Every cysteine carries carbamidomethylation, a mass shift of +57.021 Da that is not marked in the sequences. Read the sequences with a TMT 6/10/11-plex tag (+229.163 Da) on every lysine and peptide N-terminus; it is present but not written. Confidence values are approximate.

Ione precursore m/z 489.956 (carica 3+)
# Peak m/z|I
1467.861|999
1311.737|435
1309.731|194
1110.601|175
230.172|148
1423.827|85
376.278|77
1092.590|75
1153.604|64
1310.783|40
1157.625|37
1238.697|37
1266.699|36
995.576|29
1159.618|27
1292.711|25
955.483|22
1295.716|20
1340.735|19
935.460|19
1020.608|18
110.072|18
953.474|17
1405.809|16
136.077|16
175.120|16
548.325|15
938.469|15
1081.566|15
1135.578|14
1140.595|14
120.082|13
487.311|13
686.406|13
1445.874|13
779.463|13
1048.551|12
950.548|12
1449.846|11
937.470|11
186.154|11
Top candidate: no peptide assigned
Observed mass: 1466.846 Da

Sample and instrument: Derived from Cupriavidus necator H16. Recorded for this sample: strain: H16; material: cells. Digestion enzyme: trypsin. Which instrument? Q Exactive. Fragment peaks have been charge-reduced to 1+ wherever their charge could be determined.